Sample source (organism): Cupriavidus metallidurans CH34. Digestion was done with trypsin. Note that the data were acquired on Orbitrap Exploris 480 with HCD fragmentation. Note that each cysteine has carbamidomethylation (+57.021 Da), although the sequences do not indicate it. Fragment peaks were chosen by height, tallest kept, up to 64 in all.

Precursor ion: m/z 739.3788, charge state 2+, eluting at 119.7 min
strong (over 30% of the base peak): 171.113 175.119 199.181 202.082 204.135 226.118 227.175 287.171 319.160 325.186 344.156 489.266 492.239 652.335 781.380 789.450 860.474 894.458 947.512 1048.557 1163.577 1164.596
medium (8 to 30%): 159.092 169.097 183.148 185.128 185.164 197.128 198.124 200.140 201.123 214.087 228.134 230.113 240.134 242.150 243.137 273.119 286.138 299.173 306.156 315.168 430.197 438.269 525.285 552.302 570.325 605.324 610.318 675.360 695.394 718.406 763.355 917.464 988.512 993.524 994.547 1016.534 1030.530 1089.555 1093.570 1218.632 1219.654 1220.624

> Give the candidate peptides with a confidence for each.
SGGLDTSAALLWMR, 99%

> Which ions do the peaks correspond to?
imm. W (159.092) | y1 (175.119) | b3 (202.082) | int. GGL (228.134) | int. SAA (230.113) | int. GLD (286.138) | a4 (287.171) | y2 (306.156) | b4 (315.168) | b5 (430.197) | y3 (492.239) | y4 (605.324) | y5 (718.406) | y6 (789.450) | y7 (860.474) | y8 (947.512) | y9 (1048.557) | y10 (1163.577)

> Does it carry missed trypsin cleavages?
No missed sites.

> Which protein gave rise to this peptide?
Argininosuccinate synthase (argG, Q1LAP1), residues 19 to 32.